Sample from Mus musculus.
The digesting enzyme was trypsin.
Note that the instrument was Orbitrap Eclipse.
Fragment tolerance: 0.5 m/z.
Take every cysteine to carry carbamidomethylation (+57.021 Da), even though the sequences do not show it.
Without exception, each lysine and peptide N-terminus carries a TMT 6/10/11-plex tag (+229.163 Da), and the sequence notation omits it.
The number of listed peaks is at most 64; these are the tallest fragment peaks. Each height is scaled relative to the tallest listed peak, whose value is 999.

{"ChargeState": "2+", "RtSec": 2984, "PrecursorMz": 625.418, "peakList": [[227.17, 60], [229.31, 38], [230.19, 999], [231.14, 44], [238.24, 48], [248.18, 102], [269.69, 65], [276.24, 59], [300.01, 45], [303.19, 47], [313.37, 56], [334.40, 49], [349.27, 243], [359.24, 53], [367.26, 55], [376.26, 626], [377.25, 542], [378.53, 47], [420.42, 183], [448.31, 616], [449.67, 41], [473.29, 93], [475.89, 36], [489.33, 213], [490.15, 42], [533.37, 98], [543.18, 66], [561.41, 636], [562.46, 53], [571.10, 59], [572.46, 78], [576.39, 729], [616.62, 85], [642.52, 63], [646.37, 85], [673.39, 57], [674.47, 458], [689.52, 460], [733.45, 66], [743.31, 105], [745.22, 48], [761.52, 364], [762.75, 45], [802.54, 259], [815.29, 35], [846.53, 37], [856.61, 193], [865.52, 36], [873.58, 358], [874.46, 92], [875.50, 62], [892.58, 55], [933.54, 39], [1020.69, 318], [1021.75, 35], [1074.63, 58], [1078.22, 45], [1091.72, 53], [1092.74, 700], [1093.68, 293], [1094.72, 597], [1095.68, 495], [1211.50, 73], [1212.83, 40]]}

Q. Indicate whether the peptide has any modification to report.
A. Nope.

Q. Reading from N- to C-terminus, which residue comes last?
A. Lysine (K).

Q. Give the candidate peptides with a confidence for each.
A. FALISIK (confidence 0.99)

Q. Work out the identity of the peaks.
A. 349.27 a(1); 359.24 y(1)-NH3; 376.26 y(1); 420.42 a(2); 448.31 b(2); 489.33 y(2); 490.15 y(2) isotope; 533.37 a(3); 561.41 b(3); 562.46 b(3) isotope; 576.39 y(3); 616.62 precursor-H2O²⁺; 646.37 a(4); 674.47 b(4); 689.52 y(4); 733.45 a(5); 761.52 b(5); 802.54 y(5); 846.53 a(6); 856.61 y(6)-NH3 or b(6)-H2O; 873.58 y(6); 874.46 y(6) isotope

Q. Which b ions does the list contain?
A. b2, b3, b4 and b5.